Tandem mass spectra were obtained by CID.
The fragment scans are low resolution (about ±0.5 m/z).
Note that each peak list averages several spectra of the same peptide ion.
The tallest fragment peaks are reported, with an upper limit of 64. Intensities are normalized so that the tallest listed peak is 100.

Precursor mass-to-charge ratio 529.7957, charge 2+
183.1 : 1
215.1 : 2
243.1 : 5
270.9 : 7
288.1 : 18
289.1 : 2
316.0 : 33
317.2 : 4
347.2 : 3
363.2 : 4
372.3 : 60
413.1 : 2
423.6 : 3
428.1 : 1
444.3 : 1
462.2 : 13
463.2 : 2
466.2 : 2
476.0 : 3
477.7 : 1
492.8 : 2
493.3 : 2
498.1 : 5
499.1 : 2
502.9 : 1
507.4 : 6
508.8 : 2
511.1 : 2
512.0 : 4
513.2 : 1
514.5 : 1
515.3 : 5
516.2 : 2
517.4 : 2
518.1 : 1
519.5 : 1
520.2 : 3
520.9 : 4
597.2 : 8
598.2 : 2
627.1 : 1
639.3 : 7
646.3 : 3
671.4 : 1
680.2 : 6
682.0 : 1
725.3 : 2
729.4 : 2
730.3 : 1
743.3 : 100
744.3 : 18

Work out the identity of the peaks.
743.3 (y7), 372.3 (y7(2+)), 316.0 (b3), 744.3 (y7+i), 288.1 (y2 or a3), 462.2 (y4), 597.2 (b6), 520.9 (precursor-18(2+)), 646.3 (y6), 725.3 (y7-18), 598.2 (b6+i), 463.2 (y4+i)

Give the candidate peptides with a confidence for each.
LTTPSPSSIR (prob. 90%)

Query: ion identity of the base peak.
m/z 743.3 is assigned as y7, that is, the last 7 residues (PSPSSIR), charge 1+.

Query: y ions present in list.
y4, y6 and y7.

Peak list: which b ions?
b3 and b6.

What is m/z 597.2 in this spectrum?
Ion b6 is the peak at m/z 597.2: the first 6 residues (LTTPSP), charge 1+.